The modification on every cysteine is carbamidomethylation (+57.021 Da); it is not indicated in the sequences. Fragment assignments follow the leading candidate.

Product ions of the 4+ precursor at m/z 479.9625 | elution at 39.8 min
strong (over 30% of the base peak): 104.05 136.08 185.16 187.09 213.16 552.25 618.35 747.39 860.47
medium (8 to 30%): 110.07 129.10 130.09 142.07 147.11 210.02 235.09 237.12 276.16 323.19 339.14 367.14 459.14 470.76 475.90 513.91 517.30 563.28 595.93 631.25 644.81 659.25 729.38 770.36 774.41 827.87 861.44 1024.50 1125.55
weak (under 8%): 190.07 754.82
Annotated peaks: 147.11 [y1 +K], 276.16 [y2 +E], 323.19 [y5 2+ +NRV], 774.41 [y6 +E], 861.44 [y7 +S], 1024.50 [y8 +Y], 1125.55 [y9 +T], 563.28 [y9 2+], 644.81 [y10 2+ +Y], 475.90 [y11 3+ +H], 770.36 [y13 2+ +GG], 513.91 [y13 3+], 827.87 [y14 2+ +N[+0.9840]], 552.25 [y14 3+], 595.93 [y15 3+ +M], 129.10 [y1-H2O], 130.09 [y1-NH3], 235.09 [a2], 367.14 [int N[+0.9840]GGH], 104.05 [immonium M], 110.07 [immonium H], 136.08 [immonium Y]
Proposed sequence: MMN[+0.9840]GGHYTYSENRVEK
Estimated probability: 98%
Calculated monoisotopic mass: 1915.8193 Da
Error: +0.8 ppm
Share of listed intensity explained: 49%
Bond coverage: 12 of 15
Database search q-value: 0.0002
Protein: Parkinson disease protein 7 (PARK7, Q99497)
Location: 133-148
Observed mass: 1915.821 Da
Residues the ladder does not order: N12-V14

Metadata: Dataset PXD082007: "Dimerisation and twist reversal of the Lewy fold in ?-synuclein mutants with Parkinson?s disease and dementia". The sample was taken from Homo sapiens. Sample details: material: brain; extract: sarkosyl-insoluble fraction; clinical group: Parkinson's disease; method: label-free LC-MS/MS, Q Exactive Plus. Proteins were subjected to digestion with trypsin. Fragmentation was carried out by HCD.